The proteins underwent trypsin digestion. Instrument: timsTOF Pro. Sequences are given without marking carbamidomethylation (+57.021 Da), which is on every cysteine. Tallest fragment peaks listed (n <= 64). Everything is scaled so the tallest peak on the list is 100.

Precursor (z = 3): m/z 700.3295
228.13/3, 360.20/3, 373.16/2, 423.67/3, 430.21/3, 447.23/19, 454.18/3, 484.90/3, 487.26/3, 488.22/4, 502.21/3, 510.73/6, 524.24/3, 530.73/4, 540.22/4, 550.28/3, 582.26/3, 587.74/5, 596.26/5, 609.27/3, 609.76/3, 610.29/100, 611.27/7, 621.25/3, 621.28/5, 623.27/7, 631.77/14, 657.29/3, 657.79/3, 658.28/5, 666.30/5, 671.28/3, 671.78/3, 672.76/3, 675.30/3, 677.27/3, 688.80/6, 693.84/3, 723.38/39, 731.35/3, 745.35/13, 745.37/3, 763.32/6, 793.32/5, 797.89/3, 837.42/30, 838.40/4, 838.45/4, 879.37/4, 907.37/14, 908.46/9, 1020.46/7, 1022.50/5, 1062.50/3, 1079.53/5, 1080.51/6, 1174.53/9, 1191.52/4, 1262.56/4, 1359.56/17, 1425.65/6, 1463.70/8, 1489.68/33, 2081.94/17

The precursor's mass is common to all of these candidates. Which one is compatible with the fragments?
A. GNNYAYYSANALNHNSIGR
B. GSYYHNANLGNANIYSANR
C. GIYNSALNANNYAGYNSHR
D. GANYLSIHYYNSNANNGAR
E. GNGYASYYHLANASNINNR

Pick B, GSYYHNANLGNANIYSANR. In terms of matched b and y ions, the counts are 0 for A, 20 for B, 0 for C, 0 for D and 1 for E.

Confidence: very strong
Annotation: 228.13 is internal-NL; 360.20 is y3+; 430.21 is y4-NH3+; 447.23 is y4+; 454.18 is b8++; 502.21 is b9-NH3++; 510.73 is b9++; 530.73 is b10-NH3++; 587.74 is b11-NH3++; 596.26 is b11++; 610.29 is y5+; 623.27 is b12-NH3++; 631.77 is b12++; 688.80 is b13++; 723.38 is y6+; 745.35 is b14++; 793.32 is b7+; 837.42 is y7+; 879.37 is a8+; 907.37 is b8+; 908.46 is y8+; 1020.46 is b9+; 1022.50 is y9+; 1062.50 is y10-NH3+; 1079.53 is y10+; 1191.52 is b11+; 1262.56 is b12+; 1359.56 is b13-NH3+; 1489.68 is b14+